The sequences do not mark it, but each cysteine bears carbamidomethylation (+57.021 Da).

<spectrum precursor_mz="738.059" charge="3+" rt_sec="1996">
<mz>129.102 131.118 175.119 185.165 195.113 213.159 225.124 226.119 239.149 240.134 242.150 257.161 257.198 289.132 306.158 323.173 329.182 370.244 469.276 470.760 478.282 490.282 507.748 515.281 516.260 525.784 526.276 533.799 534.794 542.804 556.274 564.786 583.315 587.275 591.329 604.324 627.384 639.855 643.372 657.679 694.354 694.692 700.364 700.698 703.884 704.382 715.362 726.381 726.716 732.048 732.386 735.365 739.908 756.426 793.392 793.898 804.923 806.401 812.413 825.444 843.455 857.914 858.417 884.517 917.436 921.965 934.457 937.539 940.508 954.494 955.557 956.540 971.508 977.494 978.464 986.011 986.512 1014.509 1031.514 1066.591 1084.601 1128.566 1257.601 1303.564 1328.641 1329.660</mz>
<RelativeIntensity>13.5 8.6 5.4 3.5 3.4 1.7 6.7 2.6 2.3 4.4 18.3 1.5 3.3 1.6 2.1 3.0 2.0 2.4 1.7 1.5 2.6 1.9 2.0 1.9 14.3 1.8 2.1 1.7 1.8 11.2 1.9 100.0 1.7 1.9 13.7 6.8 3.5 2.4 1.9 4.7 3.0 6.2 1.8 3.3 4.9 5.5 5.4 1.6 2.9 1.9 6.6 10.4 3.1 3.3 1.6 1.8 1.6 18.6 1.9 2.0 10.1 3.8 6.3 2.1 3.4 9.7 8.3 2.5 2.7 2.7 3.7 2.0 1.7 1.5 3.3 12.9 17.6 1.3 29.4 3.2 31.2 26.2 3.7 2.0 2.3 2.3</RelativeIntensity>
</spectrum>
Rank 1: IQKKEEKAEPPQAMNALMR
Certainty: 99%
Other possibilities: n/a
Elemental formula: C94H162N28O29S2 | Calculated mass: 2211.1504 Da | Share of listed intensity explained: 82% | Cleavages seen: 17 of 18 | Protein match: Interleukin enhancer-binding factor 3 (ILF3, Q12906) | Location: 390-408 | Taxon: Homo sapiens | Measured neutral mass: 2211.155 Da | Residues the ladder does not order: A16-L17
Peak annotations: 175.119 = y1 | 195.113 = internal PP | 225.124 = b2-NH3 | 226.119 = internal PQ | 242.150 = b2 | 257.161 = internal QK | 257.198 = internal KK | 289.132 = y2-NH3 | 306.158 = y2 | 323.173 = internal PPQ | 329.182 = internal EKA | 370.244 = b3 | 469.276 = b8-H2O++ | 478.282 = b8++ | 490.282 = y4 | 507.748 = y9-NH3++ | 515.281 = internal KKEE | 516.260 = y9++ | 533.799 = b9-H2O++ | 542.804 = b9++ | 556.274 = y10-NH3++ | 564.786 = y10++ | 591.329 = b10++ | 604.324 = y5 | 627.384 = b5 | 639.855 = b11++ | 657.679 = y17+++ | 700.364 = y18+++ | 700.698 = y18+++ 13C | 703.884 = b12++ | 704.382 = b12++ 13C | 732.048 = prec-H2O+++ | 732.386 = prec-NH3+++ | 735.365 = y6 | 756.426 = b6 | 793.392 = y14++ | 793.898 = y14++ 13C | 804.923 = b14++ | 806.401 = y7 | 857.914 = y15++ | 858.417 = y15++ 13C | 884.517 = b7 | 917.436 = y8-NH3 | 921.965 = y16++ | 934.457 = y8 | 937.539 = b8-H2O | 955.557 = b8 | 977.494 = y17-NH3++ | 986.011 = y17++ | 986.512 = y17++ 13C | 1031.514 = y9 | 1066.591 = b9-H2O | 1084.601 = b9 | 1128.566 = y10 | 1257.601 = y11 | 1328.641 = y12

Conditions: Sample organism: Homo sapiens. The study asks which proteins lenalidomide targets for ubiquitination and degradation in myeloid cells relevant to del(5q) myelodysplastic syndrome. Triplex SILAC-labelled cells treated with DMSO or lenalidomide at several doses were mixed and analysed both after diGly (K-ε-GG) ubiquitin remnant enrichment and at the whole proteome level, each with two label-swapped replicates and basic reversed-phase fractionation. Sample conditions: extract: whole proteome; method: triplex SILAC (light/medium/heavy), basic reversed-phase fractionation, Q Exactive; silac mix: light DMSO, medium lenalidomide 1 uM, heavy lenalidomide 10 uM; fraction: 03. Proteins were subjected to digestion with trypsin. MS2 fragmentation method: HCD.